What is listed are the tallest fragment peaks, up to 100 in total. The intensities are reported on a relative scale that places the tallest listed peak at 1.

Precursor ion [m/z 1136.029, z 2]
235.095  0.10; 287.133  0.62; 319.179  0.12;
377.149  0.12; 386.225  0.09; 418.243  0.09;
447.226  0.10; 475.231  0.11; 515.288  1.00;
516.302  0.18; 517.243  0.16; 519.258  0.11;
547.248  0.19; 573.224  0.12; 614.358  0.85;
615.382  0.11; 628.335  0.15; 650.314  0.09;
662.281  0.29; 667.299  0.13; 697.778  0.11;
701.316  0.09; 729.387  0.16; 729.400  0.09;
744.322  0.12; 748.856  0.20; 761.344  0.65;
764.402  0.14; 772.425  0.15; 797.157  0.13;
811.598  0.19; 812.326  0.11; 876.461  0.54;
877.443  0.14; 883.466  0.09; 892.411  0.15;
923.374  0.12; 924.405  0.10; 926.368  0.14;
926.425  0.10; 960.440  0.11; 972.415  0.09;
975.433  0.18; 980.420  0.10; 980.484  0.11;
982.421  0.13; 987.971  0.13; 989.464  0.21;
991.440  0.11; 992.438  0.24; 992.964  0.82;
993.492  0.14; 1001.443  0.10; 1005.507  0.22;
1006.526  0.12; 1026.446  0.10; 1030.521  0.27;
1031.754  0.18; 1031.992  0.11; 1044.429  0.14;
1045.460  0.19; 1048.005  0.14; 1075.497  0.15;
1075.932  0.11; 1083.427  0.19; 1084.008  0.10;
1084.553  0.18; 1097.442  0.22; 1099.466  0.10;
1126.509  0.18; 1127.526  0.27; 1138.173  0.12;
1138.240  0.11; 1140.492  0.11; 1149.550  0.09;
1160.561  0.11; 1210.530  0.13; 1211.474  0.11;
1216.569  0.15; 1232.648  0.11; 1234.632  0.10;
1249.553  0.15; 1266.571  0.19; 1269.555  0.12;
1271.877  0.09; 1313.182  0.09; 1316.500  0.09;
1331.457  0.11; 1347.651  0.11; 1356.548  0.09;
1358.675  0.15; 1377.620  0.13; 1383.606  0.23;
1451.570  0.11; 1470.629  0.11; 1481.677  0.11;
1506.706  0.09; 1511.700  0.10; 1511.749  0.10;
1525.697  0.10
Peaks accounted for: y4 418.243, y5 +P 515.288, y6 +V 614.358, y7 +D 729.387, y8 +F 876.461, y9 +E 1005.507, y11 +QV 1232.648, y12 +D 1347.651, y17^2 992.964, b2 +(cam)-TQ 287.133, b4 +PY 547.248, b5 +D 662.281, b6 +V 761.344, b7 +Y 924.405, b10 +DQV 1266.571, y18-18^2 1048.005, b6-17 744.322, b10-17 1249.553, b11-18 1377.620, a4 519.258, prec-17^2 1127.526
Putative peptide: (cam)-TQPYDVYDQVEFDVPVGSR
Probability correct: 75%
Other possibilities: none of these, 25%

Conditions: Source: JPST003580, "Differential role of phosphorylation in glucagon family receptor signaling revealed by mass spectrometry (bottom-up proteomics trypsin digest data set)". Taxon: Homo sapiens. Recorded for this sample: strain: FreeStyle 293-F; material: cells; treatment: glucagon (1-29); dose: 1 µM; time: 10 min. Digestion protease: trypsin.